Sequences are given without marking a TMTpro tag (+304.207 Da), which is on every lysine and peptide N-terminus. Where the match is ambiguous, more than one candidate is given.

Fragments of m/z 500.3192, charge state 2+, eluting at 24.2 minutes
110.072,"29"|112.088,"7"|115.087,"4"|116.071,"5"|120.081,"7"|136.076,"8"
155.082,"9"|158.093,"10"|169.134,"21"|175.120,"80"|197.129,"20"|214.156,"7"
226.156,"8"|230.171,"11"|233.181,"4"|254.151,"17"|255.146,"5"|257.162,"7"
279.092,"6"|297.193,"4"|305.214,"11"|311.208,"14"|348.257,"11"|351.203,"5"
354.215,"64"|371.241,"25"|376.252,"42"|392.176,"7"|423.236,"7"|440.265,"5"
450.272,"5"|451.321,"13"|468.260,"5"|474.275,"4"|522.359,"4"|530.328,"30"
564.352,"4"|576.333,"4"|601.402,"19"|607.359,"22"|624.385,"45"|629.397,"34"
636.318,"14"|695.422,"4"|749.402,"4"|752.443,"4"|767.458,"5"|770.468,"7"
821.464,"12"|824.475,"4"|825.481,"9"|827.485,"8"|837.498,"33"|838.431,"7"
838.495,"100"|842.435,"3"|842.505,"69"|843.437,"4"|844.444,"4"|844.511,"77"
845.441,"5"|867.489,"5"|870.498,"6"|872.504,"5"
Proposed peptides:
#1 APGVPVR (confidence 0.80)
#2 another sequence or form (confidence 0.20)
Explained peaks: 112.088 -> immonium R-NH3 | 158.093 -> y1-NH3 | 175.120 -> y1 | 254.151 -> internal-PGV | 257.162 -> y2-NH3 | 305.214 -> whole tag | 348.257 -> a1 | 351.203 -> internal-PGVP | 354.215 -> y3-NH3 | 371.241 -> y3 | 376.252 -> b1 | 450.272 -> internal-PGVPV | 530.328 -> b3 | 601.402 -> a4 | 607.359 -> y6-NH3 | 624.385 -> y6 | 629.397 -> b4

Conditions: In terms of species, the sample is from Mus musculus. Liver fractions run on short gels, in-gel trypsin digestion, TMT 18-plex labelling, pooled, basic pH reverse-phase offline fractionation, nano C18 acidic LC-MS/MS (90 min) in data-dependent HCD mode. Peptides were produced with trypsin as the protease. The mass spectrometer used was Orbitrap Exploris 480, with HCD as the fragmentation method.